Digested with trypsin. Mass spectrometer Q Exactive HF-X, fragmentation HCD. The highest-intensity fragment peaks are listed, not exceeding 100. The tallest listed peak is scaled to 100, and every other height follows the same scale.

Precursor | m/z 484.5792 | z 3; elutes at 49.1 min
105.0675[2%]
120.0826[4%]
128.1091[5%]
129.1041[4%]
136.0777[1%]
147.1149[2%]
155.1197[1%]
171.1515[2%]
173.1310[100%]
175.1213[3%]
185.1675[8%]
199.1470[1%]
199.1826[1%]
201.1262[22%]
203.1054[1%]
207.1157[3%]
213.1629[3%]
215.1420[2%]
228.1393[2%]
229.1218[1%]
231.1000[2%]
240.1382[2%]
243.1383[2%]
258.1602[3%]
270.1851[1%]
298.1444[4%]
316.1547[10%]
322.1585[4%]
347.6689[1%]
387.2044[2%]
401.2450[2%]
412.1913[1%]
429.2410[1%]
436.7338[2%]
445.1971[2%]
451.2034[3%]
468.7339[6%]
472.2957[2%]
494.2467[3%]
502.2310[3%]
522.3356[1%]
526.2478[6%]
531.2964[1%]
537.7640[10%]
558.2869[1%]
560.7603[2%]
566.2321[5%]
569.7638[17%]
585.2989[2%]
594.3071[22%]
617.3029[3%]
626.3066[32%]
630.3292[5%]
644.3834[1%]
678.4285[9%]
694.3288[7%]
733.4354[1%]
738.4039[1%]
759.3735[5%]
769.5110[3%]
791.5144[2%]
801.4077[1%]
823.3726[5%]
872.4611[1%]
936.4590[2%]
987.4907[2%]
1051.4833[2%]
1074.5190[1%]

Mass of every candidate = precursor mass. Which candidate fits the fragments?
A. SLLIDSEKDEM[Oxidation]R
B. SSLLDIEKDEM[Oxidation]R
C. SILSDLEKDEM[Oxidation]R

Choose C, SILSDLEKDEM[Oxidation]R.

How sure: almost certain
Peak annotations:
m/z 175.1213: y1
m/z 322.1585: y2
m/z 451.2034: y3
m/z 566.2321: y4
m/z 694.3288: y5
m/z 347.6689: y5²⁺
m/z 823.3726: y6
m/z 412.1913: y6²⁺
m/z 936.4590: y7
m/z 468.7339: y7²⁺
m/z 1051.4833: y8
m/z 526.2478: y8²⁺
m/z 569.7638: y9²⁺
m/z 626.3066: y10²⁺
m/z 201.1262: b2
m/z 401.2450: b4
m/z 258.1602: y2-CH4SO
m/z 387.2044: y3-CH4SO
m/z 502.2310: y4-CH4SO
m/z 630.3292: y5-CH4SO
m/z 759.3735: y6-CH4SO
m/z 872.4611: y7-CH4SO
m/z 436.7338: y7-CH4SO²⁺
m/z 987.4907: y8-CH4SO
m/z 494.2467: y8-CH4SO²⁺
m/z 1074.5190: y9-CH4SO
m/z 537.7640: y9-CH4SO²⁺
m/z 560.7603: y9-H2O²⁺
m/z 594.3071: y10-CH4SO²⁺
m/z 617.3029: y10-H2O²⁺
m/z 173.1310: a2
m/z 215.1420: internal LE-CO
m/z 229.1218: internal DL
m/z 243.1383: internal LE
m/z 298.1444: internal LSD-H2O
m/z 316.1547: internal LSD
m/z 429.2410: internal ILSD
m/z 445.1971: internal SDLE